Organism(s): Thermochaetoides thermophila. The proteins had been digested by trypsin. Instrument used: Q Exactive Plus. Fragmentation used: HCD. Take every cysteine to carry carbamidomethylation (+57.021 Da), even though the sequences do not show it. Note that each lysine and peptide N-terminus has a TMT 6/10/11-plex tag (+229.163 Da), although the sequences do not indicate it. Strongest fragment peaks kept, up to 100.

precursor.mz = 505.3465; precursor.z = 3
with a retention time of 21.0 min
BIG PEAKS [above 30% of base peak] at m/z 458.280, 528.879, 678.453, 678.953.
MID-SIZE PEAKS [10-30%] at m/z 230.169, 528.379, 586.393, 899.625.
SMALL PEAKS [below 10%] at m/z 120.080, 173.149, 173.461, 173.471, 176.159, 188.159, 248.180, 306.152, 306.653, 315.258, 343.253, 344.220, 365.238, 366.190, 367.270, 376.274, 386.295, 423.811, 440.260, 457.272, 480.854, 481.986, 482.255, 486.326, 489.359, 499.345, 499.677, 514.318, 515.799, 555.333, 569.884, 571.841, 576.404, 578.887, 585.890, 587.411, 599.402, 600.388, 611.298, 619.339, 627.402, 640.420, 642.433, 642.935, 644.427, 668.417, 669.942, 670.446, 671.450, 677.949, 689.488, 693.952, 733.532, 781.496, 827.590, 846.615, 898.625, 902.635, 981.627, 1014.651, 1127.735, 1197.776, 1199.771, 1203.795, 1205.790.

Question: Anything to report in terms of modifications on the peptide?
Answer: No, none to report.

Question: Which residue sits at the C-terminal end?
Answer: K = lysine.

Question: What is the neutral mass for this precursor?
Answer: (m/z − 1.00728) × 3 = 1513.018 Da.

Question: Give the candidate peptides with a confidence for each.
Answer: LDPILKK [high, 99%]

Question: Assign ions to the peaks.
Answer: 376.274 [y1], 733.532 [y2], 367.270 [y2++], 846.615 [y3], 423.811 [y3++], 528.879 [y5++], 586.393 [y6++], 343.253 [b1], 458.280 [b2], 555.333 [b3], 668.417 [b4], 781.496 [b5], 569.884 [b6++], 315.258 [a1], 640.420 [a4], 499.345 [precursor-H2O+++], 230.169 [whole tag], 499.677 [precursor-H2O+++ iso1]

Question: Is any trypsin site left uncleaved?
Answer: 1, after K6.

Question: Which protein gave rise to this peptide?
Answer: Putative lipid transfer protein (CTHT_0052550, G0SDP8, Chaetomium thermophilum), residues 113 to 119.

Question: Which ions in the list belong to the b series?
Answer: b1, b2, b3, b4, b5 and b6.

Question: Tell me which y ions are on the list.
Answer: y1, y2, y3, y5 and y6.